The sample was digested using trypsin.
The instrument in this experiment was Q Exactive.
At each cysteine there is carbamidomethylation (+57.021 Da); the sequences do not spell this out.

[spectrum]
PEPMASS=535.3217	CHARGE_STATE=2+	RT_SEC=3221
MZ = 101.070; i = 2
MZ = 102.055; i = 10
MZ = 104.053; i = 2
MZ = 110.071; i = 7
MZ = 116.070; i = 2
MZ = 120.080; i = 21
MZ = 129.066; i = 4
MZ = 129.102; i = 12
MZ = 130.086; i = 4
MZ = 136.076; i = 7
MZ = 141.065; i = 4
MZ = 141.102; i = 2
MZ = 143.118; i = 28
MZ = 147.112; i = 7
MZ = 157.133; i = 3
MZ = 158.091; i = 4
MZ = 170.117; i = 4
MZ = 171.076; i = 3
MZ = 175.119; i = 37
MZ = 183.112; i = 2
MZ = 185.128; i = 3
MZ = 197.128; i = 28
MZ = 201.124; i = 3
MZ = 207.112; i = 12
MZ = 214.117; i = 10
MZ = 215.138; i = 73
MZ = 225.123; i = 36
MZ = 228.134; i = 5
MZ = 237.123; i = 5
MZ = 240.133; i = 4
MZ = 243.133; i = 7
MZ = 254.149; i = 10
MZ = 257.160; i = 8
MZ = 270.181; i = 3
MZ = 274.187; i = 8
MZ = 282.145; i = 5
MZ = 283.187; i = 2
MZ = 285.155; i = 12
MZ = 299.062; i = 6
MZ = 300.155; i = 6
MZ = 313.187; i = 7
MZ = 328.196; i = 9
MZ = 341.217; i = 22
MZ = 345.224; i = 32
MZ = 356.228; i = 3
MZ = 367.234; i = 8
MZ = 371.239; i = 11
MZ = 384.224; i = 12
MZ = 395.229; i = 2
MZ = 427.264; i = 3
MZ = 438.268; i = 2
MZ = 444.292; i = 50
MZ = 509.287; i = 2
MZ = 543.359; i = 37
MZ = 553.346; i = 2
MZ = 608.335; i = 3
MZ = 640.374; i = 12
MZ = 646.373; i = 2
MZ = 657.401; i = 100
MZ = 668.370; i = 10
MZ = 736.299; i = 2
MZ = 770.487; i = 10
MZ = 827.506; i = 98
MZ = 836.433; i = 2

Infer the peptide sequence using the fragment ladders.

Converting the precursor at m/z 535.3217 (2+) to neutral mass gives 1068.629 Da.

y series, reading in from the C-terminus, initial value water plus a proton (19.018):
y1 175.119: +156.101 = R
y2 274.187: +99.068 = V
y3 345.224: +71.037 = A
y4 444.292: +99.068 = V
y5 543.359: +99.067 = V
y6 657.401: +114.042 = N
y7 770.487: +113.086 = L/I
y8 827.506: +57.019 = G
Mass difference, last y ion to MH+: 242.13 = a gap that could be E + L/I, or K + N

b ions: N-terminus first, starting mass one proton (1.007):
b2 243.133: +242.126 = a gap that could be E + L/I, or K + N
b3 300.155: +57.022 = G

These steps get as far as [gap 242.126]GLNVVAVR, leaving the gaps open. I and L are not distinguished.

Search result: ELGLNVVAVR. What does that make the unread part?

242.126: EL, 242.127 by calculation
Its calculated mass is 1068.629 Da, and the precursor gives 1068.629.

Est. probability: 99%
Fragment ions: 175.12 y1 | 274.19 y2 | 345.22 y3 | 444.29 y4 | 543.36 y5 | 657.40 y6 | 770.49 y7 | 827.51 y8 | 243.13 b2 | 300.16 b3 | 158.09 y1-NH3 | 257.16 y2-NH3 | 328.20 y3-NH3 | 427.26 y4-NH3 | 640.37 y6-NH3 | 225.12 b2-H2O | 282.15 b3-H2O | 395.23 b4-H2O | 608.34 b6-H2O | 102.06 a1 | 215.14 a2 | 214.12 int. NV | 228.13 int. LN | 270.18 int. VVA | 285.16 int. GLN | 313.19 int. NVV | 384.22 int. GLNV